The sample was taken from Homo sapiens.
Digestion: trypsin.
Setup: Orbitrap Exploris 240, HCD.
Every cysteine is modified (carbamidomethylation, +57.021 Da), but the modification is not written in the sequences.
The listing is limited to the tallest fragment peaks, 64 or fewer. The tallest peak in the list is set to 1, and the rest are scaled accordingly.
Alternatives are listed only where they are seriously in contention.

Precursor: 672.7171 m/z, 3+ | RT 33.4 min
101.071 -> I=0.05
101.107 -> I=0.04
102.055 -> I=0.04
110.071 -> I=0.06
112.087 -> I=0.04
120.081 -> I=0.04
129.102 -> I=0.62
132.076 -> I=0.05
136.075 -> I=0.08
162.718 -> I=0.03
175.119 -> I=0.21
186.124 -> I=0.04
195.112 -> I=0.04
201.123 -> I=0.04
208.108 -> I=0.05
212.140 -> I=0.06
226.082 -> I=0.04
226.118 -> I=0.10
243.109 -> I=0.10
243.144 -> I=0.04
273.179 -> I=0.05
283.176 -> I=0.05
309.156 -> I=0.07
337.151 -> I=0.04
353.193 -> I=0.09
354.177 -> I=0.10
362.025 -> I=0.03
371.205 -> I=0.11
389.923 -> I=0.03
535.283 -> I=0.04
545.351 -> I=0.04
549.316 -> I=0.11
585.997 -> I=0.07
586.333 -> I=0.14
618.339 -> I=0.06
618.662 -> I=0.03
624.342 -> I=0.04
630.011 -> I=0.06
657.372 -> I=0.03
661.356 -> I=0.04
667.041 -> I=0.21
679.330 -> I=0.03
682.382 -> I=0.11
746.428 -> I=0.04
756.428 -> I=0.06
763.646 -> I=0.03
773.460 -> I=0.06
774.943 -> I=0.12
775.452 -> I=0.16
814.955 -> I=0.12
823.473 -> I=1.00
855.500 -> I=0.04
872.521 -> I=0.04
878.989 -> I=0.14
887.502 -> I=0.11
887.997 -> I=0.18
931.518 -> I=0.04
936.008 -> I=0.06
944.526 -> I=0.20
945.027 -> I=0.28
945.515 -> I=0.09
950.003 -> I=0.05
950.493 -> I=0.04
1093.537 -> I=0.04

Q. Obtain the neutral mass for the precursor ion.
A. 2015.129 Da; that is (m/z − 1.00728) times 3.

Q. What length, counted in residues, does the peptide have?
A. It contains 17 residues.

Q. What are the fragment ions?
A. immonium Q at 101.071 | a1 at 101.107 | immonium E at 102.055 | immonium R-NH3 at 112.087 | immonium Y at 136.075 | y1 at 175.119 | int GK at 186.124 | b2-NH3 at 226.118 | int NQ at 243.109 | b2 at 243.144 | y4 2+ at 273.179 | int PGK at 283.176 | b3-H2O at 353.193 | b3-NH3 at 354.177 | b3 at 371.205 | y4 at 545.351 | y14 3+ at 549.316 | y5-NH3 at 657.372 | precursor-NH3 3+ at 667.041 | y11 2+ at 682.382 | y12 2+ at 746.428 | y6-NH3 at 756.428 | y6 at 773.460 | y13 2+ at 774.943 | y13 2+ M+1 at 775.452 | y14-NH3 2+ at 814.955 | y14 2+ at 823.473 | y7-NH3 at 855.500 | y7 at 872.521 | y15-NH3 2+ at 878.989 | y15 2+ at 887.502 | y15 2+ M+1 at 887.997 | y16-NH3 2+ at 936.008 | y16 2+ at 944.526 | y16 2+ M+1 at 945.027

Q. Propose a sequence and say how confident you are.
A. KNQPGKYSQLVVETIRR - 99%